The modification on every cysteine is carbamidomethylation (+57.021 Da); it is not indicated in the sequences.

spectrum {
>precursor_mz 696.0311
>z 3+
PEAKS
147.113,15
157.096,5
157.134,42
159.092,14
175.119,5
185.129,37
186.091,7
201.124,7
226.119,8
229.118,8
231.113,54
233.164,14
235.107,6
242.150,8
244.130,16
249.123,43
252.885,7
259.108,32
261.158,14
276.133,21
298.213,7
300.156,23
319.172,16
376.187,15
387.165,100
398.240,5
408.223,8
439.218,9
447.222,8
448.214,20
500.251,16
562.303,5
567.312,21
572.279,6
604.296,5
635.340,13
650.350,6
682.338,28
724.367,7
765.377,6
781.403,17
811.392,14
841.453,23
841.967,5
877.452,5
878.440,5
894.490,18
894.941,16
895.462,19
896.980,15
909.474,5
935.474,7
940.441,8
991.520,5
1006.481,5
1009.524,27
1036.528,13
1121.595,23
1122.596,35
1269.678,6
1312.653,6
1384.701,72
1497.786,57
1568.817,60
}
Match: EFQLAIDFLDLVDKYEK 99%
Mods: none
Molecular formula: C98H148N20O30
Share of listed intensity explained: 72%
Backbone bonds with an ion: 13 of 16
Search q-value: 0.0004
Protein match: G protein-coupled receptor kinase (NEMVEDRAFT_v1g179295, A7RLB8)
Taxon: Nematostella vectensis
Ion assignments: 147.113 -> y1 | 439.218 -> y3 | 567.312 -> y4 | 682.338 -> y5 | 781.403 -> y6 | 894.490 -> y7 | 1009.524 -> y8 | 1122.596 -> y9 | 1269.678 -> y10 | 635.340 -> y10++ | 1384.701 -> y11 | 1497.786 -> y12 | 1568.817 -> y13 | 841.453 -> y14++ | 896.980 -> y15-NH3++ | 259.108 -> b2-H2O | 387.165 -> b3-H2O | 500.251 -> b4-H2O | 249.123 -> a2 | 157.134 -> internal LA-CO | 185.129 -> internal LA | 201.124 -> internal ID-CO | 229.118 -> internal ID | 233.164 -> internal FL-CO | 242.150 -> internal QL | 244.130 -> internal DK | 261.158 -> internal FL | 276.133 -> internal FQ | 298.213 -> internal LAI | 300.156 -> internal AID | 376.187 -> internal IDF | 447.222 -> internal AIDF

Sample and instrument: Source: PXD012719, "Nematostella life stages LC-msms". Source species: Nematostella vectensis. Proteolysis was carried out with trypsin. Acquisition instrument: Q Exactive. Charge deconvolution was applied to those fragments whose charge was readable.